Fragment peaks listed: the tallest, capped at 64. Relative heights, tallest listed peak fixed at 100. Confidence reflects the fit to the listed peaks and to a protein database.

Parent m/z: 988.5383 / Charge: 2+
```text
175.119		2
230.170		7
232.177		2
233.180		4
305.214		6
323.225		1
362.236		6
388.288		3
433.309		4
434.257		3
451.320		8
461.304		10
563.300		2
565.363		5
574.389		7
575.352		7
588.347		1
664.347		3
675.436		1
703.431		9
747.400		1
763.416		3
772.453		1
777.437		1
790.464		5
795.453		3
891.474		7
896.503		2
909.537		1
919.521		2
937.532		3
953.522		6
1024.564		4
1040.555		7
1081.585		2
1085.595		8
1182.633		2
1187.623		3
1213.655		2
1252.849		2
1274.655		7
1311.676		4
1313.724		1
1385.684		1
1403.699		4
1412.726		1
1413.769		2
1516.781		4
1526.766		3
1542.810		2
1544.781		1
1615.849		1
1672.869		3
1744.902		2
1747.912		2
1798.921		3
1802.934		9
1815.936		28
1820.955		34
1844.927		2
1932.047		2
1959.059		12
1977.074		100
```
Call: (+304.21)-EETVQPQLGDLTVSR - 90%
Mods: a TMTpro tag on the N-terminus | Formula: C78[13C]7H143N21[15N]2O30 | Monoisotopic mass: 1975.0547 Da | Bond coverage: 9 of 14 | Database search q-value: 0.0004 | Observed mass: 1975.062 Da | Order taken from the database: P6-L8, G9-D10, L11-T12, V13-S14
Marked peaks:
y1	175.119
tag ion	305.214
b1	434.257
b2	563.300
y5	575.352
b3	664.347
y7	747.400
b4	763.416
b5	891.474
y10	1085.595
y11	1213.655
y13	1413.769
y14	1542.810
b12	1615.849

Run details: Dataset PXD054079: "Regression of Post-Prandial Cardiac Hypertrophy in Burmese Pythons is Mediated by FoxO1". The sample under study is from Python bivittatus. Conditions of this sample: material: heart ventricle tissue; mixed: pooled feeding timepoints (TMT multiplex). enzyme=trypsin. What were the spectra measured on? Q Exactive HF-X. The software merged each recognised isotope cluster into one peak at charge 1.